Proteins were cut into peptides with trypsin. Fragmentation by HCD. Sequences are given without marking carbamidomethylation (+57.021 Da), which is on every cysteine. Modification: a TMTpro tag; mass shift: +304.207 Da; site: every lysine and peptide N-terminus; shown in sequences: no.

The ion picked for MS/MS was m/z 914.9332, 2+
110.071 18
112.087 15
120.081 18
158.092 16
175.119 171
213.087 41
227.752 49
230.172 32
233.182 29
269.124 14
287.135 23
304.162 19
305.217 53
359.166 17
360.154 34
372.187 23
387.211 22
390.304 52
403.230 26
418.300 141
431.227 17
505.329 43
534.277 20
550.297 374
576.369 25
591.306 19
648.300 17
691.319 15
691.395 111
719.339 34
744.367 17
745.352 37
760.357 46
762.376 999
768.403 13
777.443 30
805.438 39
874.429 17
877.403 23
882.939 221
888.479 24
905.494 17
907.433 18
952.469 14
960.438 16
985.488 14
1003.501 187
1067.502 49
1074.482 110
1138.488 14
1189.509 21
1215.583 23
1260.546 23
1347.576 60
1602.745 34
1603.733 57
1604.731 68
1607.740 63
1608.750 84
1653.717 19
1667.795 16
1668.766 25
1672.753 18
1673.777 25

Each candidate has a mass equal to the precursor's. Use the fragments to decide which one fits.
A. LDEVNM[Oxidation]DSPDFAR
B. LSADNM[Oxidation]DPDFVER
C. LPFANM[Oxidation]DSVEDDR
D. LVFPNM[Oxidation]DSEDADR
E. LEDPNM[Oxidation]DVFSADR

B
The counts of b and y ions that match are 2 for A, 14 for B, 2 for C, 2 for D and 2 for E.

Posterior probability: 90%
Matched peaks:
- 112.087: imm. R-17
- 120.081: imm. F
- 158.092: y1-17
- 175.119: y1
- 213.087: internal DP
- 287.135: y2-17
- 304.162: y2
- 305.217: whole tag
- 360.154: internal PDF
- 390.304: a1
- 403.230: y3
- 418.300: b1
- 505.329: b2
- 550.297: y4
- 576.369: b3
- 648.300: y5-17
- 691.395: b4
- 744.367: y6-18
- 745.352: y6-17
- 762.376: y6
- 777.443: a5
- 805.438: b5
- 877.403: y7
- 882.939: prec-64^2+
- 888.479: b6-64
- 952.469: b6
- 960.438: y8-64
- 1003.501: b7-64
- 1067.502: b7
- 1074.482: y9-64
- 1138.488: y9
- 1189.509: y10-64
- 1215.583: b9-64
- 1260.546: y11-64
- 1347.576: y12-64